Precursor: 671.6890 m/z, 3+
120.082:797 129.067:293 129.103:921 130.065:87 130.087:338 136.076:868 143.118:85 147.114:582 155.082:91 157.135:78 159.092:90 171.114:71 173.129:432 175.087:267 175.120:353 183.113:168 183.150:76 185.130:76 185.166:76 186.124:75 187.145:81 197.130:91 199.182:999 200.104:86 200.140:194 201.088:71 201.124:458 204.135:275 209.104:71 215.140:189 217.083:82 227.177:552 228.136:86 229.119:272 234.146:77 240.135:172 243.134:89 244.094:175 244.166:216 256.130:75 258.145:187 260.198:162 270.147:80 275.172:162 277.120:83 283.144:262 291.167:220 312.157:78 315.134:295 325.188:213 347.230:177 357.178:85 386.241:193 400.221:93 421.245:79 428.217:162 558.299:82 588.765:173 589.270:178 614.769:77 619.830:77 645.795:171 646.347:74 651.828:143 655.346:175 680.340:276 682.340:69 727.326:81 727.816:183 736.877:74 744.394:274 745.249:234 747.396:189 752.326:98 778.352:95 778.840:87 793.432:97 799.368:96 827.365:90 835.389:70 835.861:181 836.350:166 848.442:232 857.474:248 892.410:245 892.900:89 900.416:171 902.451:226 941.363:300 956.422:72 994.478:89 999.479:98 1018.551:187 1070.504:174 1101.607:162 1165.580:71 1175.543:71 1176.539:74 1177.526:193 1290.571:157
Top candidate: AGADIIVAHM(+15.99)GLTTSGNIGAK (high)
Modified residues: oxidation on M10
Calculated mass: 2012.0361 Da
Precursor mass error: +4.5 ppm
Intensity explained: 27%
Residues whose order the peaks leave open: A1-G2, V7-A8, G11-L12, S15-I18, G19-A20
Ion assignments: {"129.067": "b2", "129.103": "y1-H2O", "130.087": "y1-NH3", "147.114": "y1", "200.104": "b3", "200.140": "y2-H2O", "201.124": "y2-NH3", "258.145": "y3-NH3", "275.172": "y3", "315.134": "b4", "400.221": "a5", "428.217": "b5", "619.830": "y13-CH4SO++", "646.347": "y7", "651.828": "y13++", "736.877": "y15++", "747.396": "y8", "793.432": "y16++", "848.442": "y9", "1018.551": "y11", "1101.607": "b12-CH4SO", "1165.580": "y12"}

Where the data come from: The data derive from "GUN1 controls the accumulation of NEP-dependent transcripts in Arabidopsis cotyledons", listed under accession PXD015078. The origin of the sample is Arabidopsis thaliana. Recorded for this sample: strain: Col-0; genotype: wild type; material: seedlings (cotyledons); treatment: lincomycin; time: 6 days after sowing; extract: soluble protein fraction. Protein cleavage by trypsin. Spectrometer: Q Exactive.